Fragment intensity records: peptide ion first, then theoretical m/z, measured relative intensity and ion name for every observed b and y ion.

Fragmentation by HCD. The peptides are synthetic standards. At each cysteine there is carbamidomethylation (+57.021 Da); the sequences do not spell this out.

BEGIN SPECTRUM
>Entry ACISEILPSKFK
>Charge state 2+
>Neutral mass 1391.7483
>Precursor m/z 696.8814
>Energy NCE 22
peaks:
606.3610 : 999 [y5]
1048.6038 : 999 [y9]
232.0750 : 859 [b2]
719.4450 : 709 [y6]
1161.6877 : 529 [y10]
832.5291 : 430 [y7]
345.1591 : 410 [b3]
581.3475 : 400 [y10^2]
674.3178 : 400 [b6]
787.4019 : 360 [b7]
961.5717 : 280 [y8]
661.3629 : 200 [y11^2]
147.1128 : 190 [y1]
561.2337 : 190 [b5]
294.1812 : 180 [y2]
432.1911 : 170 [b4]
1246.6500 : 80 [b11]
422.2762 : 50 [y3]
END SPECTRUM

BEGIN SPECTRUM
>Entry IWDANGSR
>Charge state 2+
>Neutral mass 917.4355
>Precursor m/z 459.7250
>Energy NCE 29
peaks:
619.2794 : 999 [y6]
805.3588 : 430 [y7]
504.2525 : 280 [y5]
300.1707 : 80 [b2]
175.1190 : 70 [y1]
433.2154 : 60 [y4]
415.1976 : 30 [b3]
262.1510 : 20 [y2]
319.1725 : 20 [y3]
403.1830 : 10 [y7^2]
END SPECTRUM

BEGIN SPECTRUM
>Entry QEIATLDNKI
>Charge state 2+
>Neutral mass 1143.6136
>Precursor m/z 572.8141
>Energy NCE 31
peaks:
774.4356 : 999 [y7]
703.3985 : 779 [y6]
258.1085 : 749 [b2]
887.5197 : 569 [y8]
489.2667 : 490 [y4]
374.2398 : 470 [y3]
507.2667 : 410 [b9^2]
602.3508 : 410 [y5]
260.1969 : 360 [y2]
371.1925 : 280 [b3]
132.1019 : 80 [y1]
1016.5623 : 80 [y9]
885.4312 : 50 [b8]
352.2029 : 40 [y6^2]
442.2296 : 40 [b4]
543.2773 : 40 [b5]
771.3883 : 40 [b7]
387.7214 : 30 [y7^2]
END SPECTRUM

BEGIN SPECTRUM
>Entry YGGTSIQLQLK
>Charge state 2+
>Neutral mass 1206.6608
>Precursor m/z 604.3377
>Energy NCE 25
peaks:
829.5142 : 999 [y7]
629.3981 : 699 [y5]
1044.6047 : 699 [y10]
987.5833 : 599 [y9]
742.4822 : 480 [y6]
221.0921 : 450 [b2]
501.3395 : 340 [y4]
278.1135 : 290 [b3]
930.5618 : 270 [y8]
388.2554 : 260 [y3]
260.1969 : 250 [y2]
147.1128 : 240 [y1]
379.1612 : 220 [b4]
494.2953 : 120 [y9^2]
707.3359 : 80 [b7]
948.4785 : 80 [b9]
1061.5626 : 80 [b10]
466.1932 : 70 [b5]
579.2773 : 70 [b6]
522.8060 : 60 [y10^2]
820.4199 : 60 [b8]
465.7846 : 50 [y8^2]
END SPECTRUM

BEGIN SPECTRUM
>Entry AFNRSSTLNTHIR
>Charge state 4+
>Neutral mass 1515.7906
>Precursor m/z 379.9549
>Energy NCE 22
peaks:
433.5690 : 999 [y11^3]
482.5918 : 759 [y12^3]
640.3525 : 120 [y5]
425.2619 : 60 [y3]
526.3096 : 60 [y4]
219.1128 : 50 [b2]
288.2030 : 40 [y2]
320.6799 : 40 [y5^2]
377.2219 : 40 [y6^2]
427.7458 : 40 [y7^2]
471.2618 : 40 [y8^2]
263.6584 : 30 [y4^2]
395.5547 : 30 [y10^3]
439.2299 : 30 [b8^2]
175.1190 : 20 [y1]
213.1346 : 20 [y3^2]
514.7778 : 10 [y9^2]
753.4366 : 10 [y6]
END SPECTRUM

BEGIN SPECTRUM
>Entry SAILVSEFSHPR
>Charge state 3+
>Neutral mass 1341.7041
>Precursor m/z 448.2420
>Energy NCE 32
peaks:
859.4057 : 999 [y7]
643.3311 : 440 [y5]
272.1717 : 350 [y2]
430.2065 : 320 [y7^2]
496.2627 : 270 [y4]
958.4741 : 270 [y8]
772.3737 : 240 [y6]
159.0764 : 220 [b2]
479.7407 : 180 [y8^2]
409.2306 : 110 [y3]
322.1692 : 90 [y5^2]
536.2771 : 80 [b10^2]
386.6905 : 60 [y6^2]
175.1190 : 50 [y1]
205.1190 : 40 [y3^2]
1071.5582 : 30 [y9]
248.6350 : 20 [y4^2]
385.2445 : 20 [b4]
592.8248 : 10 [y10^2]
END SPECTRUM

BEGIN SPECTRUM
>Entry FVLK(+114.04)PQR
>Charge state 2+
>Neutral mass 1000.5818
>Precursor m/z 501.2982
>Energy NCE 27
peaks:
755.4523 : 999 [y5]
400.2303 : 729 [y3]
378.2298 : 539 [y5^2]
247.1441 : 440 [b2]
642.3682 : 380 [y4]
602.3660 : 120 [b4]
427.7640 : 90 [y6^2]
360.2282 : 70 [b3]
854.5207 : 60 [y6]
175.1190 : 50 [y1]
321.6877 : 30 [y4^2]
303.1775 : 10 [y2]
END SPECTRUM

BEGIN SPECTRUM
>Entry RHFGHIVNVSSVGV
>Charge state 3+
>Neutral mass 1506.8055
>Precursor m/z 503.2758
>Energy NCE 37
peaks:
481.2594 : 999 [b8^2]
175.1077 : 430 [y2]
318.1617 : 390 [b5^2]
374.7037 : 390 [b6^2]
635.3161 : 330 [b5]
424.2379 : 300 [b7^2]
118.0863 : 260 [y1]
530.7936 : 260 [b9^2]
748.4001 : 120 [b6]
847.4686 : 110 [b7]
361.2082 : 70 [y4]
574.3096 : 50 [b10^2]
961.5115 : 50 [b8]
294.1673 : 40 [b2]
498.2572 : 40 [b4]
441.2357 : 30 [b3]
274.1761 : 20 [y3]
617.8256 : 20 [b11^2]
END SPECTRUM

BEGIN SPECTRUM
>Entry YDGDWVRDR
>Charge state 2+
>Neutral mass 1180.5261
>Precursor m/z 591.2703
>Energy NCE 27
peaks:
452.2252 : 999 [y7^2]
366.2010 : 450 [y5^2]
175.1190 : 190 [y1]
1007.4218 : 150 [b8]
279.0975 : 30 [b2]
290.1459 : 20 [y2]
451.1460 : 20 [b4]
509.7387 : 20 [y8^2]
END SPECTRUM

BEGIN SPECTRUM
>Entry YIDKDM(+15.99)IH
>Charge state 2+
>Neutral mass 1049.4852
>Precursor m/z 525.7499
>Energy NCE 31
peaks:
774.3451 : 999 [y6]
156.0768 : 769 [y1]
444.2182 : 250 [y7^2]
277.1547 : 220 [b2]
531.2231 : 220 [y4]
387.6762 : 180 [y6^2]
659.3181 : 170 [y5]
887.4291 : 120 [y7]
782.3389 : 110 [b6]
895.4230 : 100 [b7]
330.1627 : 80 [y5^2]
392.1816 : 80 [b3]
416.1962 : 80 [y3]
635.3035 : 80 [b5]
269.1608 : 50 [y2]
END SPECTRUM

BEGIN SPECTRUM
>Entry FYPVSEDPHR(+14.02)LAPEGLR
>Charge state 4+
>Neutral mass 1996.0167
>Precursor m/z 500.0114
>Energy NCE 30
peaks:
745.8892 : 999 [y13^2]
580.3384 : 899 [y10^2]
387.2280 : 430 [y10^3]
795.4233 : 330 [y14^2]
562.9689 : 270 [y15^3]
571.3198 : 150 [y5]
531.8120 : 110 [y9^2]
637.8518 : 100 [y11^2]
345.2245 : 80 [y3]
311.1390 : 70 [b2]
702.3731 : 70 [y12^2]
286.1635 : 50 [y5^2]
175.1190 : 40 [y1]
463.2825 : 40 [y8^2]
497.5952 : 30 [y13^3]
642.3569 : 30 [y6]
755.4410 : 30 [y7]
474.2671 : 20 [y4]
530.6180 : 20 [y14^3]
END SPECTRUM

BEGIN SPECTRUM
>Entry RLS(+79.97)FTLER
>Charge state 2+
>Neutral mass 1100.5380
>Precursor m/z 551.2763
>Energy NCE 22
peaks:
665.3617 : 999 [y5]
175.1190 : 749 [y1]
270.1924 : 619 [b2]
927.4335 : 480 [b7]
832.3600 : 450 [y6]
518.2933 : 220 [y4]
304.1616 : 160 [y2]
417.2456 : 150 [y3]
798.3910 : 120 [b6]
945.4442 : 110 [y7]
437.1908 : 90 [b3]
END SPECTRUM

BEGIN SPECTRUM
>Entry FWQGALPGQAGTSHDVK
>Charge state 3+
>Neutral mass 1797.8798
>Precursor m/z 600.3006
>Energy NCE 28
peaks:
548.7727 : 999 [y11^2]
1096.5382 : 559 [y11]
334.1550 : 500 [b2]
669.3441 : 260 [y14^2]
733.3734 : 230 [y15^2]
605.3148 : 210 [y12^2]
743.3682 : 210 [y7]
246.1812 : 200 [y2]
814.4053 : 190 [y8]
462.2136 : 90 [b3]
999.4854 : 90 [y10]
147.1128 : 80 [y1]
686.3468 : 80 [y6]
703.3562 : 80 [b6]
590.2722 : 60 [b5]
500.2463 : 50 [y10^2]
585.2991 : 50 [y5]
407.7063 : 40 [y8^2]
942.4639 : 40 [y9]
361.2082 : 30 [y3]
498.2671 : 30 [y4]
519.2350 : 30 [b4]
640.8333 : 30 [y13^2]
826.4130 : 30 [y16^2]
1209.6222 : 20 [y12]
471.7356 : 10 [y9^2]
END SPECTRUM

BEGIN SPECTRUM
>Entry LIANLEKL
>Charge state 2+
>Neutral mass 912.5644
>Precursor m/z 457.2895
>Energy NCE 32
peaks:
687.4036 : 999 [y6]
260.1969 : 519 [y2]
227.1754 : 350 [b2]
389.2395 : 200 [y3]
800.4876 : 200 [y7]
616.3665 : 160 [y5]
502.3235 : 120 [y4]
132.1019 : 70 [y1]
412.2554 : 50 [b4]
298.2125 : 30 [b3]
525.3395 : 10 [b5]
782.4771 : 10 [b7]
END SPECTRUM